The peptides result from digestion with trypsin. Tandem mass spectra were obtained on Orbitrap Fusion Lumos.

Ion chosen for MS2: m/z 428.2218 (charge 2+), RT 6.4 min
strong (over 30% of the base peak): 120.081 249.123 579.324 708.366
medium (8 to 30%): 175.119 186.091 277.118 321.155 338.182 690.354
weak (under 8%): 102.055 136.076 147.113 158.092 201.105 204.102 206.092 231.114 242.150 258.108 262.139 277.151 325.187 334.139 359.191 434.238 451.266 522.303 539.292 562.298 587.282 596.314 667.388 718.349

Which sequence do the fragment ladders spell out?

From precursor m/z 428.2218 and charge 2+, the neutral mass comes to 854.429 Da.

y series read C-terminus first; origin at water plus a proton (19.018):
y1 175.119: +156.101 = R
y2 338.182: +163.063 = Y
y3 451.266: +113.084 = L/I
y4 522.303: +71.037 = A
y5 579.324: +57.021 = G
y6 708.366: +129.042 = E
Gap from the last y ion to MH+: 147.07 = F

b ladder (N-terminus first), start = proton (1.007):
b2 277.118: +276.111 = a gap that may be E + F (this step gives no order)
b3 334.139: +57.021 = G

The peptide comes out as FEGAIYR, calculated mass 854.429 Da. The masses do not tell L from I, so that choice is not read from the ladders.

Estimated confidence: 99%
Interpreted peaks: 175.119 y1+ | 338.182 y2+ | 451.266 y3+ | 522.303 y4+ | 579.324 y5+ | 708.366 y6+ | 277.118 b2+ | 334.139 b3+ | 158.092 y1-NH3+ | 321.155 y2-NH3+ | 434.238 y3-NH3+ | 562.298 y5-NH3+ | 690.354 y6-H2O+ | 249.123 a2+ | 242.150 internal-GAI | 258.108 internal-EGA | 102.055 imm. E | 120.081 imm. F | 136.076 imm. Y